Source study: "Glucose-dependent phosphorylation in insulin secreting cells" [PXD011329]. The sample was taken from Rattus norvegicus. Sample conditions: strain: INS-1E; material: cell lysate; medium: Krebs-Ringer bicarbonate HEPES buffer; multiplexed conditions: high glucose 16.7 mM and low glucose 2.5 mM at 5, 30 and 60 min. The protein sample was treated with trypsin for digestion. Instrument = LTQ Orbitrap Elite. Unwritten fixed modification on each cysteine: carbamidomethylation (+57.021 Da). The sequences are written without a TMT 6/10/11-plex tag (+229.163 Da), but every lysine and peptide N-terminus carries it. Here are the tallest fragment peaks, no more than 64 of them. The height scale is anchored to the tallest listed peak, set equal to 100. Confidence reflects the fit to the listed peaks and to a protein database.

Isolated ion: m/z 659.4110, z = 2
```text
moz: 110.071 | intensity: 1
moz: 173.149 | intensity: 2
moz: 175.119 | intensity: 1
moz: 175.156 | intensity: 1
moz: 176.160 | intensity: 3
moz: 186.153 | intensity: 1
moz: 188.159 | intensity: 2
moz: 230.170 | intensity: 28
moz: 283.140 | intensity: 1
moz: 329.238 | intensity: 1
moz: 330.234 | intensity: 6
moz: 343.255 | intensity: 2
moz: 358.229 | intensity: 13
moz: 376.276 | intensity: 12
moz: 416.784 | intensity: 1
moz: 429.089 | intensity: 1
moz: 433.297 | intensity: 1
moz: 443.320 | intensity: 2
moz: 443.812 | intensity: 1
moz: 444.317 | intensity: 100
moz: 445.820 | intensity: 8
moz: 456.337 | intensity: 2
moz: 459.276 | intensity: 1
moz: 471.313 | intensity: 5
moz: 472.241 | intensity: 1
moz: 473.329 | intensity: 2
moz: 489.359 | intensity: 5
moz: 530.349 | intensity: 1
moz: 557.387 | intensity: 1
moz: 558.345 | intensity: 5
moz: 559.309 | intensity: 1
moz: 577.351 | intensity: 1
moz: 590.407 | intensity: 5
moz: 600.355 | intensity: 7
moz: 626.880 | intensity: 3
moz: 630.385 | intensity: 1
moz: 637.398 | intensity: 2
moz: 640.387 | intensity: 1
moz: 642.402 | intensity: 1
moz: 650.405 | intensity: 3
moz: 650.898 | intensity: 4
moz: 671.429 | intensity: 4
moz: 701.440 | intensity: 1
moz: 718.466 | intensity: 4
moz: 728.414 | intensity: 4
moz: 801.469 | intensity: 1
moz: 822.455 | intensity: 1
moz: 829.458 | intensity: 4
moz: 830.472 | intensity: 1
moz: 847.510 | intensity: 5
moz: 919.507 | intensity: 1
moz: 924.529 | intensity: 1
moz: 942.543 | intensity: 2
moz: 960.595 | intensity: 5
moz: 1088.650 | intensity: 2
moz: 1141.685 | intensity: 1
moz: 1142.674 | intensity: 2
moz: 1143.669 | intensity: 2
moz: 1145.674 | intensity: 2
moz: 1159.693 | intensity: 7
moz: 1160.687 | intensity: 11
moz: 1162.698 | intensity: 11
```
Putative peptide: QLEQTLK
Confidence: confident
Molecular formula: C53[13C]8H106N12[15N]2O17; Bond coverage: 6 of 6; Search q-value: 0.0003; Source protein: Arfaptin-1 (Arfip1, Q9JHU5); Position in protein: 340-346; Protein's organism: Rattus norvegicus
Ions assigned:
```text
moz: 110.071 | intensity: 1 | label: n/a
moz: 173.149 | intensity: 2 | label: n/a
moz: 175.119 | intensity: 1 | label: n/a
moz: 175.156 | intensity: 1 | label: n/a
moz: 176.160 | intensity: 3 | label: n/a
moz: 186.153 | intensity: 1 | label: n/a
moz: 188.159 | intensity: 2 | label: n/a
moz: 230.170 | intensity: 28 | label: intact tag
moz: 283.140 | intensity: 1 | label: n/a
moz: 329.238 | intensity: 1 | label: n/a
moz: 330.234 | intensity: 6 | label: a1
moz: 343.255 | intensity: 2 | label: n/a
moz: 358.229 | intensity: 13 | label: b1
moz: 376.276 | intensity: 12 | label: y1
moz: 416.784 | intensity: 1 | label: n/a
moz: 429.089 | intensity: 1 | label: n/a
moz: 433.297 | intensity: 1 | label: n/a
moz: 443.320 | intensity: 2 | label: a2
moz: 443.812 | intensity: 1 | label: n/a
moz: 444.317 | intensity: 100 | label: n/a
moz: 445.820 | intensity: 8 | label: n/a
moz: 456.337 | intensity: 2 | label: n/a
moz: 459.276 | intensity: 1 | label: n/a
moz: 471.313 | intensity: 5 | label: b2
moz: 472.241 | intensity: 1 | label: internal-LEQT
moz: 473.329 | intensity: 2 | label: n/a
moz: 489.359 | intensity: 5 | label: y2
moz: 530.349 | intensity: 1 | label: n/a
moz: 557.387 | intensity: 1 | label: n/a
moz: 558.345 | intensity: 5 | label: n/a
moz: 559.309 | intensity: 1 | label: n/a
moz: 577.351 | intensity: 1 | label: n/a
moz: 590.407 | intensity: 5 | label: y3
moz: 600.355 | intensity: 7 | label: b3
moz: 626.880 | intensity: 3 | label: n/a
moz: 630.385 | intensity: 1 | label: n/a
moz: 637.398 | intensity: 2 | label: n/a
moz: 640.387 | intensity: 1 | label: n/a
moz: 642.402 | intensity: 1 | label: n/a
moz: 650.405 | intensity: 3 | label: p-H2O^2
moz: 650.898 | intensity: 4 | label: p-NH3^2
moz: 671.429 | intensity: 4 | label: n/a
moz: 701.440 | intensity: 1 | label: y4-NH3
moz: 718.466 | intensity: 4 | label: y4
moz: 728.414 | intensity: 4 | label: b4
moz: 801.469 | intensity: 1 | label: a5
moz: 822.455 | intensity: 1 | label: n/a
moz: 829.458 | intensity: 4 | label: b5
moz: 830.472 | intensity: 1 | label: n/a
moz: 847.510 | intensity: 5 | label: y5
moz: 919.507 | intensity: 1 | label: n/a
moz: 924.529 | intensity: 1 | label: b6-H2O
moz: 942.543 | intensity: 2 | label: b6
moz: 960.595 | intensity: 5 | label: y6
moz: 1088.650 | intensity: 2 | label: n/a
moz: 1141.685 | intensity: 1 | label: n/a
moz: 1142.674 | intensity: 2 | label: n/a
moz: 1143.669 | intensity: 2 | label: n/a
moz: 1145.674 | intensity: 2 | label: n/a
moz: 1159.693 | intensity: 7 | label: n/a
moz: 1160.687 | intensity: 11 | label: n/a
moz: 1162.698 | intensity: 11 | label: n/a
```